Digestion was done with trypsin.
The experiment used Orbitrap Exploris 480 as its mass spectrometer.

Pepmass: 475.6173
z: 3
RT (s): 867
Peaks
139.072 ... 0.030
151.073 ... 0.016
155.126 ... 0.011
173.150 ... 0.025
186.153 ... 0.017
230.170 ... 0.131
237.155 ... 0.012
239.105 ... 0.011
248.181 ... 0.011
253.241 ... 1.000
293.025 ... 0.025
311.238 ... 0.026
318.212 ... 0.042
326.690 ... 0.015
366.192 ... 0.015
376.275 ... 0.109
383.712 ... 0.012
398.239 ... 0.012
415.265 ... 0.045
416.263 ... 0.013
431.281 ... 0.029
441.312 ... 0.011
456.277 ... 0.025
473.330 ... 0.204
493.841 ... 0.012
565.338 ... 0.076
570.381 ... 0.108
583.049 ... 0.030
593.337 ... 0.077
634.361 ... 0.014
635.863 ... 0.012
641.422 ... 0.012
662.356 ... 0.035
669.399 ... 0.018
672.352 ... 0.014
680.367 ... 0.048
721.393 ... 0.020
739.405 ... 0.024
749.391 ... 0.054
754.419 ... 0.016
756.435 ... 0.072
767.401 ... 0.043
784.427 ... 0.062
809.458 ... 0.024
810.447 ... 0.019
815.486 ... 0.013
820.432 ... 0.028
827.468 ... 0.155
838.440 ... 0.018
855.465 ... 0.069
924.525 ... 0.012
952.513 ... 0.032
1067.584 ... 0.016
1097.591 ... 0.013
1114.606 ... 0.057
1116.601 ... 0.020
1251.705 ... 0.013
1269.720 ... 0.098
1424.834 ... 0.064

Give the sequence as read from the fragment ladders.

The precursor ion (m/z 475.6173, charge 3+) has a neutral mass of 1423.830 Da.

y series from the C-terminal end, starting value H2O + H+ (19.018):
y1 376.275: +357.257 = K(+229.16)
y2 473.330: +97.055 = P
y3 570.381: +97.051 = P
y4 641.422: +71.041 = A
y6 815.486: +174.064 = a gap consistent with A + C, or S + S
From the final y ion to the full peptide (MH+): 609.35 = an open gap

b series from the N-terminal end, starting value H+ (1.007):
b(n) 784.427: +783.420 = an open gap
b(n) 855.465: +71.038 = A
b(n) 952.513: +97.048 = P
Mass difference, last b ion to MH+ minus H2O: 454.31 = a gap consistent with K(+229.16) + P

What the steps support is (609.35 Da)(174.064 Da)APPK[TMT6plex]; they leave the rest open.

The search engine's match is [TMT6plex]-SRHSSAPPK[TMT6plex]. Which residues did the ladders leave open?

The gap of 609.35 is [TMT6plex]-SRH, calculated 609.355.
The gap of 174.064 is SS, calculated 174.064.
Calculated mass 1423.830 Da; observed 1423.830 Da.

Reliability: 0.99
Annotation: 230.170 = tag ion; 237.155 = b2++; 376.275 = y1; 383.712 = b5-H2O++; 456.277 = b2-NH3; 473.330 = y2; 570.381 = y3; 593.337 = b3-NH3; 641.422 = y4; 680.367 = b4-NH3; 756.435 = a5; 767.401 = b5-NH3; 784.427 = b5; 815.486 = y6; 827.468 = a6; 838.440 = b6-NH3; 855.465 = b6; 924.525 = a7; 952.513 = b7; 1424.834 = prec